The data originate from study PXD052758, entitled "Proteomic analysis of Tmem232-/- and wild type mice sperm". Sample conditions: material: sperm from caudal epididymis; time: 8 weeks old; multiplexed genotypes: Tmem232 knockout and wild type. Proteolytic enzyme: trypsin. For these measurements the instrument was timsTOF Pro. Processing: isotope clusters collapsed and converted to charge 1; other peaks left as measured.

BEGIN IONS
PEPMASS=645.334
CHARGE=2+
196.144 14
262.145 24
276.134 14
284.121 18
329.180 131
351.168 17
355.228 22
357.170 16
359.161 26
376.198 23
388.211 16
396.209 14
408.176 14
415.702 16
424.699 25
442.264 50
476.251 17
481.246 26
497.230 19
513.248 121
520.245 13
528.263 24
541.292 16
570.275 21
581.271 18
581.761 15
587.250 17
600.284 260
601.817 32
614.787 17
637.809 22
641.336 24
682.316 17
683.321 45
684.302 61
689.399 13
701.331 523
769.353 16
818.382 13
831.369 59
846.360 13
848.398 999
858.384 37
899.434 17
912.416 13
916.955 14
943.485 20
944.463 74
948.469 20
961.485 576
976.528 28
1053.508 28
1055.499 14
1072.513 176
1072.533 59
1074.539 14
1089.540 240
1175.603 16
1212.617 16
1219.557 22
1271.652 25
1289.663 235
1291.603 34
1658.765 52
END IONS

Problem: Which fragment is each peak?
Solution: 376.198 is y3 +NSR | 513.248 is y4 +H | 600.284 is y5 +S | 701.331 is y6 +T | 351.168 is y6++ | 848.398 is y7 +F | 424.699 is y7++ | 961.485 is y8 +I | 481.246 is y8++ | 1089.540 is y9 +Q | 601.817 is y10++ +L | 329.180 is b3 +SLQ | 442.264 is b4 +I | 359.161 is y3-NH3 | 683.321 is y6-H2O | 684.302 is y6-NH3 | 831.369 is y7-NH3 | 415.702 is y7-H2O++ | 943.485 is y8-H2O | 944.463 is y8-NH3 | 1072.513 is y9-NH3 | 1289.663 is p

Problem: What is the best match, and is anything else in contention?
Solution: SLQIFTSHNSR (99%)

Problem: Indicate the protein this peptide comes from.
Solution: Acrosin (Acr, P23578), residues 59 to 69.